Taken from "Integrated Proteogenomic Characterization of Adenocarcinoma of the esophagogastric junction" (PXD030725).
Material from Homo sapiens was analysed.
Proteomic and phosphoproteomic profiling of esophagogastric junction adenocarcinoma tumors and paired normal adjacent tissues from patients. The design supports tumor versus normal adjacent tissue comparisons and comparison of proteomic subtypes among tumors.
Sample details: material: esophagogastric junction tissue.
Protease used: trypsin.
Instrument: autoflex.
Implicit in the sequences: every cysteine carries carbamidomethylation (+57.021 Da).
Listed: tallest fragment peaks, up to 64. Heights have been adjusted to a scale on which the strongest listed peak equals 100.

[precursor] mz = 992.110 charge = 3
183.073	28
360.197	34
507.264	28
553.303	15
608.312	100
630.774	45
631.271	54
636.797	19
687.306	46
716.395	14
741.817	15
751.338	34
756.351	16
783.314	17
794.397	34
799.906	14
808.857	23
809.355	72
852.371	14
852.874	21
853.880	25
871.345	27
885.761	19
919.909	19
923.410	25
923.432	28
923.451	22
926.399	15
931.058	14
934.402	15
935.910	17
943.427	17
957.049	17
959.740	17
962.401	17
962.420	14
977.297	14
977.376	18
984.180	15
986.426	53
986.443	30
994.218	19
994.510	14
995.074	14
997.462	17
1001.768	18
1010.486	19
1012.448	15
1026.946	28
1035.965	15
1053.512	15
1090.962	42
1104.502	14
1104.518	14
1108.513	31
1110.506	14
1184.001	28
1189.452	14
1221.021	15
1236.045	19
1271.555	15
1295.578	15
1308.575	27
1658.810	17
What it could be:
1. AQWEDHHLQDLQDSYGQEWTFGQR (0.99)
Mods: none; Formula: C131H180N38O43; Calculated mass: 2973.3066 Da; Cleavages seen: 14 of 23; Taxon: Homo sapiens; Order not fixed by the main ion series: A1-H6, L8-D10, G22-R24
Interpreted peaks:
mz,ion
608.312,y5
631.271,b10(2+) iso1
986.426,parent-NH3(3+)
687.306,b11(2+)
630.774,b10(2+)
1090.962,b18(2+)
360.197,y3
751.338,b12(2+)
794.397,y6
1108.513,y9
507.264,y4
923.432,y7
1184.001,b19(2+)
183.073,b2-NH3
808.857,b13(2+)
852.874,b14(2+) iso1
1035.965,y17(2+)
852.371,b14(2+)
1104.502,y18(2+)
962.420,b16(2+)